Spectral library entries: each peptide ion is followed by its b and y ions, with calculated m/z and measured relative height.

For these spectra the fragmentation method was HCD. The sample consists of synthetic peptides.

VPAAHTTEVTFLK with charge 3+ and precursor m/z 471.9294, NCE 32
[
147.113[100] <y1>;
197.128[20] <b2>;
204.136[5] <y3 2+>;
260.197[39] <y2>;
268.166[5] <b3>;
339.203[7] <b4>;
404.203[10] <b8 2+>;
407.265[16] <y3>;
508.313[23] <y4>;
538.293[37] <y9 2+>;
573.811[19] <y10 2+>;
607.381[21] <y5>;
609.330[34] <y11 2+>;
634.338[5] <b12 2+>;
657.856[82] <y12 2+>;
736.424[26] <y6>;
807.400[11] <b8>;
837.472[27] <y7>;
938.519[34] <y8>;
1075.578[11] <y9>
]

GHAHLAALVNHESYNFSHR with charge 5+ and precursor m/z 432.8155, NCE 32
[
156.593[9] <y2 2+>;
175.119[52] <y1>;
195.088[30] <b2>;
200.109[8] <y3 2+>;
202.095[15] <b4 2+>;
258.638[24] <b5 2+>;
266.125[37] <b3>;
273.643[10] <y4 2+>;
294.156[40] <b6 2+>;
312.178[56] <y2>;
329.675[34] <b7 2+>;
330.664[4] <y5 2+>;
374.537[5] <b11 3+>;
386.217[17] <b8 2+>;
392.844[2] <y9 3+>;
399.210[100] <y3>;
403.184[84] <b4>;
412.196[4] <y6 2+>;
417.551[11] <b12 3+>;
435.751[6] <b9 2+>;
446.562[11] <b13 3+>;
455.712[4] <y7 2+>;
492.772[11] <b10 2+>;
516.268[14] <b5>;
520.233[2] <y8 2+>;
546.278[33] <y4>;
561.302[5] <b11 2+>;
587.305[9] <b6>;
588.763[10] <y9 2+>;
625.823[10] <b12 2+>;
645.784[6] <y10 2+>;
658.342[21] <b7>;
660.321[31] <y5>;
669.339[15] <b13 2+>;
695.318[6] <y11 2+>;
750.871[2] <b14 2+>;
751.860[5] <y12 2+>;
771.426[11] <b8>;
787.379[3] <y13 2+>;
807.892[1] <b15 2+>;
823.385[6] <y6>;
870.494[4] <b9>;
910.417[10] <y7>;
984.537[3] <b10>;
1039.459[8] <y8>;
1176.518[2] <y9>
]

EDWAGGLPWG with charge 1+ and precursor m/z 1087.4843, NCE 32
[
262.119[23] <y2>;
359.171[100] <y3>;
431.156[5] <b3>;
472.255[5] <y4>;
616.236[19] <b6>;
729.320[10] <b7>
]

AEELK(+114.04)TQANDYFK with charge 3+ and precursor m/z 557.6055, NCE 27
[
147.113[22] <y1>;
201.087[78] <b2>;
294.181[18] <y2>;
330.130[28] <b3>;
443.214[10] <b4>;
457.245[14] <y3>;
493.733[9] <y8 2+>;
572.271[14] <y4>;
614.801[46] <y9 2+>;
671.344[100] <y10 2+>;
685.352[12] <b5>;
686.314[39] <y5>;
735.865[29] <y11 2+>;
757.352[86] <y6>;
786.399[9] <b6>;
800.386[16] <y12 2+>;
885.410[26] <y7>;
986.458[56] <y8>
]

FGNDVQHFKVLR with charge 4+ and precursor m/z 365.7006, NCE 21
[
175.119[7] <y1>;
194.139[4] <y3 2+>;
205.097[12] <b2>;
258.187[3] <y4 2+>;
267.169[2] <y6 3+>;
288.203[23] <y2>;
319.140[9] <b3>;
331.721[13] <y5 2+>;
342.878[21] <y8 3+>;
381.221[8] <y9 3+>;
387.271[23] <y3>;
400.250[54] <y6 2+>;
419.235[26] <y10 3+>;
434.167[49] <b4>;
438.242[100] <y11 3+>;
464.280[55] <y7 2+>;
513.814[38] <y8 2+>;
515.366[11] <y4>;
533.235[3] <b5>;
571.327[92] <y9 2+>;
662.435[19] <y5>;
799.494[4] <y6>
]

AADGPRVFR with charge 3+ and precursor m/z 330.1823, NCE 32
[
143.081[7] <b2>;
175.119[19] <y1>;
322.187[9] <y2>;
337.708[3] <y5 2+>;
366.219[100] <y6 2+>;
421.256[17] <y3>;
423.733[9] <y7 2+>;
459.251[15] <y8 2+>
]

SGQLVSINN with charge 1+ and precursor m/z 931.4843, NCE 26
[
247.104[38] <y2>;
273.119[51] <b3>;
360.188[7] <y3>;
386.203[100] <b4>;
447.220[25] <y4>;
485.272[83] <b5>;
546.288[17] <y5>;
572.304[35] <b6>;
659.372[6] <y6>;
685.388[13] <b7>;
787.431[2] <y7>;
799.431[7] <b8>
]